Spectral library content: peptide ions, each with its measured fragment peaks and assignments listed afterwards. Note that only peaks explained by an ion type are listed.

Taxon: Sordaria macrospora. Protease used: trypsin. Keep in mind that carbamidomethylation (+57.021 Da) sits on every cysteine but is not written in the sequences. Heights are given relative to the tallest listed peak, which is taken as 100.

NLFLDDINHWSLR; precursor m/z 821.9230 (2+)
159.0916	3	W immonium
175.1190	9	y1+
200.1397	71	a2+
228.1342	42	b2+
233.1649	11	int(LF-CO)
261.1597	8	int(LF)
288.2031	4	y2+
357.1914	5	b3-H2O+
358.1766	5	b3-NH3+
375.1976	44	b3+
376.1877	4	int(FLD)
491.2158	7	int(FLDD)
561.3148	22	y4+
578.2787	5	y9++
634.8208	11	y10++
698.3702	19	y5+
708.3568	23	y11++
718.3319	3	b6+
764.8913	7	y12++
812.4161	31	y6+
813.4025	7	parent-NH3++
925.5012	31	y7+
1040.5245	39	y8+
1082.5281	4	b9+
1138.5181	7	y9-NH3+
1155.5598	91	y9+
1268.6388	100	y10+
1397.6907	5	y11-H2O+
1415.7029	57	y11+
ID confidence: 99%

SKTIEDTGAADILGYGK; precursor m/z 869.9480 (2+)
129.1024	100	y1-H2O+
136.0755	13	Y immonium
147.1129	11	y1+
198.1239	14	b2-H2O+
204.1343	38	y2+
216.1343	76	b2+
299.1712	16	b3-H2O+
317.1816	34	b3+
367.1975	20	y3+
412.2554	12	b4-H2O+
424.2180	63	y4+
430.2649	15	b4+
537.3046	38	y5+
559.3092	14	b5+
650.3892	32	y6+
674.3347	16	b6+
765.4127	17	y7+
836.4531	23	y8+
907.4860	13	y9+
964.5095	48	y10+
1065.5592	60	y11+
1089.5024	19	b11+
1180.5854	76	y12+
1202.5867	13	b12+
1291.6212	16	y13-H2O+
1309.6290	82	y13+
1315.6749	10	b13+
1372.6868	10	b14+
1422.7161	45	y14+
1505.7463	13	y15-H2O+
1523.7539	53	y15+
ID confidence: 99%

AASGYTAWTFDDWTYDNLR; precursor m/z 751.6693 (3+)
159.0917	64	W immonium
175.1189	14	y1+
221.1281	9	int(TF-CO)
228.1342	12	int(NL)
249.1233	5	int(TF)
359.1727	7	int(TAW)
378.1302	5	int(FDD)
402.2458	31	y3+
517.2731	38	y4+
533.2390	9	b6-H2O+
551.2468	7	b6+
604.2745	12	b7-H2O+
622.2853	7	b7+
680.3351	89	y5+
781.3831	100	y6+
808.3567	7	b8+
891.3951	4	b9-H2O+
967.4609	32	y7+
1082.4934	22	y8+
1197.5142	26	y9+
1344.5809	14	y10+
1445.6182	7	y11+
ID confidence: 99%